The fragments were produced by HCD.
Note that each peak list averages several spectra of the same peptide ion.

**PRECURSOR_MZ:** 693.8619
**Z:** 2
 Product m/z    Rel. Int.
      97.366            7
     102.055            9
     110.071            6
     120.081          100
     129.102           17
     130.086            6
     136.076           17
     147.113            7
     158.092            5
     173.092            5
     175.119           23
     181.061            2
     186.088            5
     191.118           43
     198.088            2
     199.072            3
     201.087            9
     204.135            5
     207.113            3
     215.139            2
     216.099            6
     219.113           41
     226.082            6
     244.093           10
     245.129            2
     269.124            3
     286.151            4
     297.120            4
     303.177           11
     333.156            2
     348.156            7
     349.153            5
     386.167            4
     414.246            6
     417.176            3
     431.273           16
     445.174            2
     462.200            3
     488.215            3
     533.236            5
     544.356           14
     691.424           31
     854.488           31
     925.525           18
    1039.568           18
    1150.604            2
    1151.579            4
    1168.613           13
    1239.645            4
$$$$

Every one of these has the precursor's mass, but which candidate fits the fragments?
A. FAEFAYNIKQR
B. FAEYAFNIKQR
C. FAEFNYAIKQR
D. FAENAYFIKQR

FAENAYFIKQR, candidate D. A count of matched b and y ions gives 9 for A, 9 for B, 9 for C and 14 for D.

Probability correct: 99%
Peaks accounted for: y1 at 175.119 | y2 at 303.177 | y3 at 431.273 | y4 at 544.356 | y5 at 691.424 | y6 at 854.488 | y7 at 925.525 | y8 at 1039.568 | y9 at 1168.613 | y10 at 1239.645 | b2 at 219.113 | b3 at 348.156 | b4 at 462.200 | b5 at 533.236 | y1-17 at 158.092 | y2-17 at 286.151 | y3-17 at 414.246 | y9-18 at 1150.604 | y9-17 at 1151.579 | b4-17 at 445.174 | a2 at 191.118 | internal-AE-28 at 173.092 | internal-NA at 186.088 | internal-AE at 201.087 | internal-EN-28 at 216.099 | internal-EN-18 at 226.082 | internal-EN at 244.093 | internal-NAY at 349.153 | internal-AENA at 386.167 | imm(E) at 102.055 | imm(F) at 120.081 | imm(Y) at 136.076